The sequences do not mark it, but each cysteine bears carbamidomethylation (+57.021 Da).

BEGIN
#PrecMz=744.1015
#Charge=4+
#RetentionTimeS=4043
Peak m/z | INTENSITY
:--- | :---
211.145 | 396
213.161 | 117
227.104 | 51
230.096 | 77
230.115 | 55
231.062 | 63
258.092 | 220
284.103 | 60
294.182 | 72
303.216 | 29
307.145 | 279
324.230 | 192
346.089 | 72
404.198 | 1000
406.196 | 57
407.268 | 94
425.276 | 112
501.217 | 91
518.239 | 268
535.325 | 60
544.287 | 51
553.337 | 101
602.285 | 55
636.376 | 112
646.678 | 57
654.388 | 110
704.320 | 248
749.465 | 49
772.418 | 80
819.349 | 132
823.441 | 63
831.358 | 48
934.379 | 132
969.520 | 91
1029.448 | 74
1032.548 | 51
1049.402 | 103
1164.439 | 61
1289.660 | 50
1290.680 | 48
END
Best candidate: LVPILTQTLTKQDENDDDDDWNPCK
How sure: good, 90%
Elemental formula: C126H197N33O48S | Monoisotopic mass: 2972.3709 Da | Source protein: Importin subunit beta-1 (KPNB1, Q14974) | Order taken from the database: L1-V2, P3-D16, C24-K25
Ion assignments:
211.145,internal-PI
213.161,b2
230.096,internal-PC-CO
230.115,internal-TQ
231.062,internal-DD
258.092,internal-PC
307.145,y2
324.230,internal-PIL
346.089,internal-DDD
404.198,y3
425.276,internal-PILT
501.217,y4-NH3
518.239,y4
553.337,internal-PILTQ
654.388,internal-PILTQT
704.320,y5
819.349,y6
934.379,y7
1049.402,y8
1164.439,y9

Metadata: Sample origin: Homo sapiens. Conditions of this sample: material: cultured colon cancer cells; method: Q Exactive LC-MS/MS. Fragment ions were generated by HCD.